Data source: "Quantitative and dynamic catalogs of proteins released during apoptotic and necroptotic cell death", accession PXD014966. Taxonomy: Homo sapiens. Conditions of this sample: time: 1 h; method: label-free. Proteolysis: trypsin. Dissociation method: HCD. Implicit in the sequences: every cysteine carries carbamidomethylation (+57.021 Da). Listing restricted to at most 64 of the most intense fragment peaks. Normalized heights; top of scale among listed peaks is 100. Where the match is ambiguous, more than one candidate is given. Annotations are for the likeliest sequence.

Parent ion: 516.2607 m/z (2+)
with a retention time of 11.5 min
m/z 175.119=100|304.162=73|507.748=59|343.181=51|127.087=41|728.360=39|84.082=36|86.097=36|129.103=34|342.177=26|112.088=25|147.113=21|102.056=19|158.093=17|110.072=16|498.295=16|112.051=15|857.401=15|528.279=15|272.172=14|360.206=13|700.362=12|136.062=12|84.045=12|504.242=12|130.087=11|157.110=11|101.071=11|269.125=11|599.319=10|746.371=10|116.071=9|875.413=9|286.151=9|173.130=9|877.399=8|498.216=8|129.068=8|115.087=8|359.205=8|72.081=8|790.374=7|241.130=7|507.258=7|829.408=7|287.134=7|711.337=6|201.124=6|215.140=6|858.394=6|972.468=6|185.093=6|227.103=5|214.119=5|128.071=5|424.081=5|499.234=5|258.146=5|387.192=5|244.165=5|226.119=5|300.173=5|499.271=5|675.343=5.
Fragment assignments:
175.119	y1 +R
304.162	y2 +E
504.242	y4 +AE
746.371	y6 +LE
875.413	y7 +E
286.151	b2 +RE
528.279	b4 +LE
599.319	b5 +A
728.360	b6 +E
857.401	b7 +E
157.110	y1-H2O
158.093	y1-NH3
287.134	y2-NH3
858.394	y7-NH3
269.125	b2-NH3
711.337	b6-NH3
700.362	a6
829.408	a7
507.258	prec-H2O++
507.748	prec-NH3++
84.045	imm(E-H2O)
86.097	imm(L/I)
102.056	imm(E)
112.088	imm(R-NH3)
Putative peptide: RELEAEER - 99%
PTMs: none; Chemical formula: C41H70N14O17; Share of listed intensity explained: 52%; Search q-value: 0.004; Protein's organism: Homo sapiens; Observed mass: 1030.507 Da; Specificity: one end was not made by the enzyme; Residues whose order the peaks leave open: L3-E4